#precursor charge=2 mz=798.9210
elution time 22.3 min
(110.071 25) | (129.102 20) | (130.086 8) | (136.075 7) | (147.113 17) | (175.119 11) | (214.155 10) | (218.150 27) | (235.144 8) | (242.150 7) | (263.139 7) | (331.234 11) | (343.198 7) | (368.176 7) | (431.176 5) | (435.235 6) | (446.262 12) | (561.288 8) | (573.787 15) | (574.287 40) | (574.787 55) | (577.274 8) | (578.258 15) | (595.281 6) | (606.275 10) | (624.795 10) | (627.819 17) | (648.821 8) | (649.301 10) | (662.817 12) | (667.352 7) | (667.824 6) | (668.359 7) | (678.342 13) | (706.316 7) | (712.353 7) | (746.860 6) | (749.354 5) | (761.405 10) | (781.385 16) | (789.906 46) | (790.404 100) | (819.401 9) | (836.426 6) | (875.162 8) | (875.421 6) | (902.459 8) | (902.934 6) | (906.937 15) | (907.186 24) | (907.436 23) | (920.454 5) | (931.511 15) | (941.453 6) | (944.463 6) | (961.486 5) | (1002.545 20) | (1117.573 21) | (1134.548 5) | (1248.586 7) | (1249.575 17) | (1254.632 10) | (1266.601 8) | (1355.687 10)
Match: QLTHDAGLTVDDIAK, 90%
Modified residues: none | Chemical formula: C68H113N19O25 | Monoisotopic mass: 1595.8155 Da | Precursor mass error: +7.5 ppm | Intensity explained: 59% | Bonds covered: 11 of 14 | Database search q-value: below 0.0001 | Protein: Glycine dehydrogenase (decarboxylating) (gcvP, B2UNH4) | Residues: 804-818 | Species: Akkermansia muciniphila | Order not fixed by the main ion series: Q1-L2, G7-L8, T9-V10
Assignments: 147.113 is y(1), 218.150 is y(2), 331.234 is y(3), 446.262 is y(4), 561.288 is y(5), 761.405 is y(7), 931.511 is y(9), 1002.545 is y(10), 1117.573 is y(11), 1254.632 is y(12), 627.819 is y(12)^2, 1355.687 is y(13), 678.342 is y(13)^2, 242.150 is b(2), 343.198 is b(3), 595.281 is b(5), 836.426 is b(8), 1266.601 is b(12), 129.102 is y(1)-H2O, 130.086 is y(1)-NH3, 577.274 is b(5)-H2O, 578.258 is b(5)-NH3, 706.316 is b(7)-NH3, 819.401 is b(8)-NH3, 920.454 is b(9)-NH3, 1134.548 is b(11)-NH3, 1248.586 is b(12)-H2O, 1249.575 is b(12)-NH3, 624.795 is b(12)-H2O^2, 214.155 is a(2), 789.906 is prec-H2O^2, 790.404 is prec-NH3^2, 431.176 is internal TVDD, 110.071 is immonium H

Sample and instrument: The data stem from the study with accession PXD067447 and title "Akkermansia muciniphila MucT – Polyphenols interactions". The sample material stems from Akkermansia muciniphila ATCC BAA-835. The study examines how the gut bacterium Akkermansia muciniphila MucT adapts at the proteome level to dietary proanthocyanidins, with attention to iron acquisition and xenosiderophore uptake. Cultures were grown in basal medium with cranberry PACs, grape skin PACs, urolithin A or a vehicle control, in triplicate, and harvested after 12 and 21 hours. Experimental condition: strain: MucT (ATCC BAA-835); material: cells; medium: basal medium; treatment: vehicle control; time: 21 h. Proteins were digested with trypsin. The instrument was Orbitrap Exploris 480, and the fragmentation method was HCD.